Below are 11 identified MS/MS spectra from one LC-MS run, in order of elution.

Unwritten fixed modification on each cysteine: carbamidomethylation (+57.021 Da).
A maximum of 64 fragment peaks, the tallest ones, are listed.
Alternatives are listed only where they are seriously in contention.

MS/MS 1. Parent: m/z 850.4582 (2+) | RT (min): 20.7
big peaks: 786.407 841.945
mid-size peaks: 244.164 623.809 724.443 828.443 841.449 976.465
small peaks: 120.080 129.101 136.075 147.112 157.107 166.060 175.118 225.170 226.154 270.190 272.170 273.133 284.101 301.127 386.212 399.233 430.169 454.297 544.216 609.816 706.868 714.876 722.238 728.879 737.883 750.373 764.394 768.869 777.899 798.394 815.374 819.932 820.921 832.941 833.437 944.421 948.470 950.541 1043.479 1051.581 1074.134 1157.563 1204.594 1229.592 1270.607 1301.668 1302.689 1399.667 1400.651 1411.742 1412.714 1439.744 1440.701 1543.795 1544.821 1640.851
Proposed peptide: RLESYTPENRPLPK
Est. probability: 99%
Alternative assignments: -
Modified residues: none; Molecular formula: C75H122N22O23; Error: -2.0 ppm; Protein: phosphoserine transaminase (PTTT1_LOCUS269, A0A8J9WZU8); Location: 208-221; Protein's organism: Phaeodactylum tricornutum; Order taken from the database: S4-Y5, P7-E8, N9-R10, P11-L12
Fragment assignments:
precursor-NH3++: 841.945
y(6): 724.443
b(10)++: 623.809
precursor-H2O++: 841.449
b(8): 976.465
y(2): 244.164
b(3): 399.233
y(1)-H2O: 129.101
b(6): 750.373
y(11): 1301.668
y(8): 950.541
b(12)++: 728.879
y(4): 454.297
y(2)-H2O: 226.154
y(13): 1543.795
b(10)-NH3: 1229.592
a(8): 948.470
y(9): 1051.581
Y immonium: 136.075
y(12)-H2O: 1412.714
y(1): 147.112
b(2): 270.190

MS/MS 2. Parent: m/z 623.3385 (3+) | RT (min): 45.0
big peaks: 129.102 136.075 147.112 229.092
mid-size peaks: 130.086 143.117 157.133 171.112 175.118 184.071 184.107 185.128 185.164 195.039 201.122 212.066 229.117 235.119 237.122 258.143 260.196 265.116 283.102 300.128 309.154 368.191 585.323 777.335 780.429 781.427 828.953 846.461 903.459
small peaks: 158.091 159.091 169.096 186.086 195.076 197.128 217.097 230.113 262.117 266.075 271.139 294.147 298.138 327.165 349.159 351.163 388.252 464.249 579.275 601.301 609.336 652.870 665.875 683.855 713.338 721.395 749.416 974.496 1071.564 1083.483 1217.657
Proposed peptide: NPPTQLFSVRPQDLQK
Est. probability: 90%
Alternative assignments: -
Modified residues: none; Molecular formula: C83H134N24O25; Error: -0.8 ppm; Protein: Uncharacterized protein (PHATRDRAFT_bd1699, B7S470); Location: 155-170; Protein's organism: Phaeodactylum tricornutum; Order taken from the database: T4-Q5, F7-D13, L14-Q15
Fragment assignments:
y(1)-H2O: 129.102
y(1): 147.112
y(1)-NH3: 130.086
y(14)++: 828.953
a(2): 184.107
y(13)++: 780.429
y(2)-NH3: 258.143
b(3): 309.154
y(15)+++: 585.323
int. PTQ: 327.165
y(10): 1217.657
y(3): 388.252
y(10)++: 609.336
y(11)++: 665.875
y(12)-NH3++: 721.395
b(2)-NH3: 195.076

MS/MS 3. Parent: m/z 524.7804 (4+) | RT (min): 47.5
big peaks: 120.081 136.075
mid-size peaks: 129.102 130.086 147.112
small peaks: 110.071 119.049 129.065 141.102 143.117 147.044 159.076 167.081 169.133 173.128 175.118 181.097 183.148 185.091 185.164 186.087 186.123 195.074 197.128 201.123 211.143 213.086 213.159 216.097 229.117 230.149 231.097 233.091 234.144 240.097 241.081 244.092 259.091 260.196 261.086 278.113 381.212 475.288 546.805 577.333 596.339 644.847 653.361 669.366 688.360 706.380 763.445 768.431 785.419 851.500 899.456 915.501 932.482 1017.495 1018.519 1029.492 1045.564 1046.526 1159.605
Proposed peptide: EEPDTKPLASLFVGHSQLK
Est. probability: 90%
Alternative assignments: -
Modified residues: none; Molecular formula: C94H150N24O30; Error: -1.2 ppm; Protein: NAD-dependent epimerase/dehydratase domain-containing protein (PTTT1_LOCUS32339, A0A8J9S9U8); Location: 105-123; Protein's organism: Phaeodactylum tricornutum; Order taken from the database: P3-L11, G14-H15, S16-Q17
Fragment assignments:
F immonium: 120.081
y(1)-H2O: 129.102
y(1): 147.112
y(1)-NH3: 130.086
y(6): 669.366
y(2): 260.196
a(2): 231.097
H immonium: 110.071
y(7): 768.431
b(2)-H2O: 241.081
y(4): 475.288
y(8): 915.501
b(2): 259.091

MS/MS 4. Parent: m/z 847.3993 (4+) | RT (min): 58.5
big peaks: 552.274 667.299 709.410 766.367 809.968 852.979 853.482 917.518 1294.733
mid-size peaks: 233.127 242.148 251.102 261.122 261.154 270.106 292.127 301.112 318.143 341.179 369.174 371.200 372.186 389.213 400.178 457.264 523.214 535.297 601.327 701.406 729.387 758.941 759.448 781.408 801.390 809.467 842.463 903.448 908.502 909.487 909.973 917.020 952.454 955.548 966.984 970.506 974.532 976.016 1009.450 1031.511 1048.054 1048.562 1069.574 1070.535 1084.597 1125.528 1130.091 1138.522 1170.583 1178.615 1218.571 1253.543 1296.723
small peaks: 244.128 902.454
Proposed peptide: KRPGYVPGDVLGASYWADNSDEGWVDYQNK
Est. probability: 90%
Alternative assignments: -
Modified residues: none; Molecular formula: C152H216N40O49; Error: +1.2 ppm; Protein: Protein fucoxanthin chlorophyll a/c protein (PTTT1_LOCUS2598, A0A8J9T4S5); Location: 132-161; Protein's organism: Phaeodactylum tricornutum; Order taken from the database: K1-V6, P7-D9, L11-A17, N19-S20, E22-G23, N29-K30
Fragment assignments:
y(5): 667.299
y(6): 766.367
y(4): 552.274
b(6): 701.406
y(2): 261.154
b(9): 970.506
int. LGA: 242.148
int. PGD: 270.106
y(3)-NH3: 372.186
int. ADN: 301.112
b(17)++: 909.487
int. VPGD: 369.174
y(9): 1138.522
y(7): 952.454
b(10): 1069.574
y(3): 389.213
b(10)++: 535.297
y(3)-H2O: 371.200
b(18)++: 966.984
y(10): 1253.543
int. PGY: 318.143
y(2)-NH3: 244.128

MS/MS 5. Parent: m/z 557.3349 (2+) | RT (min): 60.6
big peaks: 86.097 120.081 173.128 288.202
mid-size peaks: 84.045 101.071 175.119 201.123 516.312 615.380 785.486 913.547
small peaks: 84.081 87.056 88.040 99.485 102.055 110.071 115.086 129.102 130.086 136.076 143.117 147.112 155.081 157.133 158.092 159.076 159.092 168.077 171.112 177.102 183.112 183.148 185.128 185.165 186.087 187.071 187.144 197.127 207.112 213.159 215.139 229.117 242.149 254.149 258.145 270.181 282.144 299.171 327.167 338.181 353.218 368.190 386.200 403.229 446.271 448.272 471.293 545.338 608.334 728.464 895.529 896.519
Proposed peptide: SLQGLVLDLR
Est. probability: 99%
Alternative assignments: -
Modified residues: none; Molecular formula: C49H88N14O15; Error: -0.1 ppm; Protein: C-terminal processing peptidase (PHATRDRAFT_49652, B7GBC3); Location: 475-484; Protein's organism: Phaeodactylum tricornutum; Order taken from the database: S1-L2
Fragment assignments:
L/I immonium: 86.097
a(2): 173.128
y(2): 288.202
y(7): 785.486
Q immonium: 101.071
b(2): 201.123
Q-NH3 immonium: 84.045
y(1): 175.119
y(5): 615.380
y(8): 913.547
y(4): 516.312
y(8)-H2O++: 448.272
y(8)-NH3: 896.519
y(6): 728.464
b(4): 386.200
y(3): 403.229
int. GL-CO: 143.117
int. QG: 186.087
int. LQG: 299.171
y(1)-NH3: 158.092
int. LV-CO: 185.165
D immonium: 88.040
int. LQ: 242.149
y(8)-H2O: 895.529
int. LD: 229.117
b(4)-H2O: 368.190
b(2)-H2O: 183.112
int. GLV: 270.181
int. GL: 171.112
int. LV: 213.159

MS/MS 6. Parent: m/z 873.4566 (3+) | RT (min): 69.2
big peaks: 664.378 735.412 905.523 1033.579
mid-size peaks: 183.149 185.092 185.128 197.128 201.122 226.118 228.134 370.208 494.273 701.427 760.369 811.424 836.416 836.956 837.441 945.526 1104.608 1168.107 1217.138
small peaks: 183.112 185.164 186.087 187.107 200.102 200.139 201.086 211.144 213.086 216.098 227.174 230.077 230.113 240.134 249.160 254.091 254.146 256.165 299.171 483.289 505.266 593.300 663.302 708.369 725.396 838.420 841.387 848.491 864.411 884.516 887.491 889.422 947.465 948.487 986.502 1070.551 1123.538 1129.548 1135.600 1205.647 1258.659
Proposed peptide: IAANLNQVNDSTATTAQGIAGLFATR
Est. probability: 99%
Alternative assignments: -
Modified residues: none; Molecular formula: C111H184N34O39; Error: +0.8 ppm; Protein: Uncharacterized protein (PTTT1_LOCUS53906, A0A8J9SJ54); Location: 175-200; Protein's organism: Phaeodactylum tricornutum; Order taken from the database: I1-A2, N6-Q7, V8-T14, G21-L22, F23-R26
Fragment assignments:
y(9): 905.523
y(6): 664.378
y(7): 735.412
y(10): 1033.579
y(11): 1104.608
y(4): 494.273
b(2): 185.128
b(4): 370.208
b(7): 725.396
y(12): 1205.647
b(3): 256.165
b(5): 483.289
y(8): 848.491
b(11)-NH3: 1123.538
b(7)-NH3: 708.369
int. ANL: 299.171
y(18)-NH3++: 889.422

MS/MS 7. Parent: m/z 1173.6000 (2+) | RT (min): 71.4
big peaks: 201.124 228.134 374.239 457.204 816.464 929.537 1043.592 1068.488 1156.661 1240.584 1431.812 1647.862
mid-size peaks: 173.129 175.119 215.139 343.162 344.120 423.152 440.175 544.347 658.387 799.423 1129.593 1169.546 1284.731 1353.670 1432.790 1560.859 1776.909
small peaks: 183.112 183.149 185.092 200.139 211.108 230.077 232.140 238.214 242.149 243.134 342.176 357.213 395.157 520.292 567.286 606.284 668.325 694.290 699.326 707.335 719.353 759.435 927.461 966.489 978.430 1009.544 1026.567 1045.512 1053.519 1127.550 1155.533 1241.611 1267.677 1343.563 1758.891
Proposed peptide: LNNDLESEFQLNLGTNGINLK
Est. probability: 99%
Alternative assignments: -
Modified residues: none; Molecular formula: C101H164N28O36; Error: -0.4 ppm; Protein: NADH dehydrogenase subunit 11 (nad11-b, F1DGQ3); Location: 153-173; Protein's organism: Phaeodactylum tricornutum; Order taken from the database: L1-N2, G17-I18, N19-K21
Fragment assignments:
y(8): 816.464
y(10): 1043.592
b(2): 228.134
b(4): 457.204
y(13): 1431.812
y(15): 1647.862
y(3): 374.239
y(11): 1156.661
y(9): 929.537
y(6): 658.387
y(16): 1776.909
int. NND: 344.120
y(12): 1284.731
b(4)-NH3: 440.175
y(5): 544.347
y(14): 1560.859
y(8)-NH3: 799.423
int. NDL: 343.162
int. LE-CO: 215.139
y(7): 759.435
y(16)-H2O: 1758.891
y(10)-NH3: 1026.567
a(2): 200.139
int. LE: 243.134
y(3)-NH3: 357.213
int. ND: 230.077
y(12)-NH3: 1267.677
b(2)-NH3: 211.108
int. QL: 242.149
b(6): 699.326
b(3): 342.176

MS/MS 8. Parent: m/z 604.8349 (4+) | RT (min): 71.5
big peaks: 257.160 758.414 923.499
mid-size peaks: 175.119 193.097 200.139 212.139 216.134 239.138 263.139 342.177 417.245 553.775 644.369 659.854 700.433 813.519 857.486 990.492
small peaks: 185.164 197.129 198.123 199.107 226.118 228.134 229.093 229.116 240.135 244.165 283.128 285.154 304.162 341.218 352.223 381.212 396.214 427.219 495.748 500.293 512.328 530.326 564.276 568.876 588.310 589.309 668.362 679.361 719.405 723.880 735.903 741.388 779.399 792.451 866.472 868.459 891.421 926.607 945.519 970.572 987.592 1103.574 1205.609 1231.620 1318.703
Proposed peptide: SKPTDLHPTEVIQIVNNLLER
Est. probability: 99%
Alternative assignments: -
Modified residues: none; Molecular formula: C106H178N30O34; Error: -0.7 ppm; Protein: DNA-directed RNA polymerase subunit (PHATRDRAFT_15555, B7G9I2); Location: 933-953; Protein's organism: Phaeodactylum tricornutum; Order taken from the database: S1-K2, P3-T4, D5-H7, P8-E10
Fragment assignments:
y(4)-NH3++: 257.160
y(6): 758.414
y(7): 857.486
int. NL-CO: 200.139
y(1): 175.119
b(2): 216.134
y(5): 644.369
b(10)++: 553.775
y(3): 417.245
int. NNL: 342.177
b(12)++: 659.854
y(6)-NH3: 741.388
b(13)++: 723.880
y(8): 970.572
int. PTDLH: 564.276
y(4): 530.326
y(4)-H2O: 512.328
int. NL: 228.134
b(2)-H2O: 198.123
int. PTDL: 427.219
b(12): 1318.703
b(7): 779.399
int. VIQ: 341.218
b(11): 1205.609
y(2): 304.162
y(17)+++: 668.362
int. NN: 229.093
b(2)-NH3: 199.107
int. DL: 229.116

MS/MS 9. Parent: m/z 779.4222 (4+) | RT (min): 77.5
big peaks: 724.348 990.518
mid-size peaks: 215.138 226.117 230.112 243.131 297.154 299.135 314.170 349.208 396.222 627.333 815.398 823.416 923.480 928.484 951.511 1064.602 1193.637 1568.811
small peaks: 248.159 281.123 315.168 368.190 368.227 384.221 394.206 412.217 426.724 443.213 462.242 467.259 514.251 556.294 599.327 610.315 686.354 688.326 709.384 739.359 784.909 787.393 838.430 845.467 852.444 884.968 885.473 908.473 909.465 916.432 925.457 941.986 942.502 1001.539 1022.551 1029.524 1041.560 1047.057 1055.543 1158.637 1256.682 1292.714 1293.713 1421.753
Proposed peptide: AIEIEAPQAVLPNSIFEVEIKVPYDTTK
Est. probability: 99%
Alternative assignments: -
Modified residues: none; Molecular formula: C143H228N32O45; Error: +1.9 ppm; Protein: Cytochrome f (petA, A0T0C9); Location: 60-87; Protein's organism: Phaeodactylum tricornutum; Order taken from the database: A1-E3, I4-E5, P7-Q8, S14-I15, P23-D25, T27-K28
Fragment assignments:
y(6): 724.348
y(17)++: 990.518
int. APQ: 297.154
b(3): 314.170
int. PQ: 226.117
y(7): 823.416
int. PNS: 299.135
b(9): 923.480
int. PQAV: 396.222
b(6): 627.333
y(8): 951.511
y(10): 1193.637
y(13): 1568.811
y(9): 1064.602
int. IE-CO: 215.138
int. IE: 243.131
y(3): 349.208
b(8): 852.444
y(11) M+1: 1293.713
int. PNS-H2O: 281.123
y(11): 1292.714
y(7)++: 412.217
y(13)++: 784.909
y(18)++: 1047.057
b(10): 1022.551
y(12): 1421.753
int. PNSIFE: 688.326
y(15)++ M+1: 885.473
y(8)-H2O++: 467.259
b(5): 556.294
y(15)++: 884.968
y(2): 248.159
int. APQA: 368.190
y(16)++: 941.986
int. EIEA: 443.213

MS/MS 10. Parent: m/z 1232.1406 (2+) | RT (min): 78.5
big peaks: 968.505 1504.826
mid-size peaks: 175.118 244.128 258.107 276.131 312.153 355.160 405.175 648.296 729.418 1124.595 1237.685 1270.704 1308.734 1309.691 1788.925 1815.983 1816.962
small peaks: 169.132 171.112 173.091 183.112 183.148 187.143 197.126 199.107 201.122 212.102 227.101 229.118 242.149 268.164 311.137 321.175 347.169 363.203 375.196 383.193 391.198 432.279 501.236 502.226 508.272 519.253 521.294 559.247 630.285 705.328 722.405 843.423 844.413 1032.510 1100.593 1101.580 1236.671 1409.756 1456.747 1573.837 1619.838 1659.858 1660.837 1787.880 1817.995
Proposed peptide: TAAFQEPVDPVALGVPEYFSVVK
Est. probability: 99%
Alternative assignments: -
Modified residues: none; Molecular formula: C116H175N25O34; Error: -2.7 ppm; Protein: Bromo domain-containing protein (PHATRDRAFT_44609, B7FUN5); Location: 1072-1094; Protein's organism: Phaeodactylum tricornutum; Order taken from the database: T1-A2, P7-V8, P10-V11, G14-V15, P16-F19, S20-K23
Fragment assignments:
y(8): 968.505
y(14): 1504.826
y(11): 1237.685
b(3): 244.128
y(17): 1815.983
y(10): 1124.595
int. PVD: 312.153
y(12): 1308.734
int. FQ: 276.131
b(6): 648.296
int. QEP: 355.160
int. FQE: 405.175
int. QE: 258.107
int. AFQ: 347.169
b(6)-H2O: 630.285
int. PVA: 268.164
y(4): 432.279
y(20)-H2O++: 1101.580
y(15): 1619.838
int. ALG: 242.149
b(5)-H2O: 501.236
int. PV: 197.126
a(4): 363.203
b(4): 391.198
int. VA: 171.112
b(2): 173.091
b(5)-NH3: 502.226
int. DPVA: 383.193
int. EP: 227.101
int. PVDPV: 508.272
int. EP-CO: 199.107
b(8): 844.413
int. YF: 311.137
b(5): 519.253
int. PV-CO: 169.132

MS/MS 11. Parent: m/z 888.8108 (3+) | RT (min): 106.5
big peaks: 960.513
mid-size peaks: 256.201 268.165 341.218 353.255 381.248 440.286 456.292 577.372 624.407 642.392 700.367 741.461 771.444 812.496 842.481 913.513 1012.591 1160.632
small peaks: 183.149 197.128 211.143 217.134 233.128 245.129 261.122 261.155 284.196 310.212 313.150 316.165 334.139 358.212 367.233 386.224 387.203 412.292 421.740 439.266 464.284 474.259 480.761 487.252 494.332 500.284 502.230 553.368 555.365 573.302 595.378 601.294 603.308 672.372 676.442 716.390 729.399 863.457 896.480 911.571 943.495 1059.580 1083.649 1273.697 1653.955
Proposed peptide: DAFPFAAISM(+15.99)ALTASAATVAVSVPAIR
Est. probability: 90%
Alternative assignments: -
Modified residues: oxidation on M10; Molecular formula: C120H194N30O36S; Error: +4.2 ppm; Protein: LrgB-like protein (PTTT1_LOCUS11163, A0A8J9X4F7); Location: 487-513; Protein's organism: Phaeodactylum tricornutum; Order taken from the database: D1-F3, P4-A16, A17-T18, P24-R27
Fragment assignments:
y(8): 812.496
y(6): 642.392
y(4): 456.292
y(7): 741.461
y(9): 911.571
y(5): 555.365
y(11): 1083.649
y(4)-NH3: 439.266
b(3): 334.139

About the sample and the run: The sample derives from Phaeodactylum tricornutum. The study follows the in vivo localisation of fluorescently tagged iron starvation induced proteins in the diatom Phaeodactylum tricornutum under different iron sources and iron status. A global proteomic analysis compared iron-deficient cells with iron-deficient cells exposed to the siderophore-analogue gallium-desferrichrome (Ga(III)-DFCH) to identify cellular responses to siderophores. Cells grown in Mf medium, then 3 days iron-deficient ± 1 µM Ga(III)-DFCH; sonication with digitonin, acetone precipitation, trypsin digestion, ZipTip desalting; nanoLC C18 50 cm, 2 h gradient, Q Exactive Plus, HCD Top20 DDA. The sample: material: cells. Protein digestion was performed with trypsin. Tandem mass spectra were obtained on Q Exactive Plus.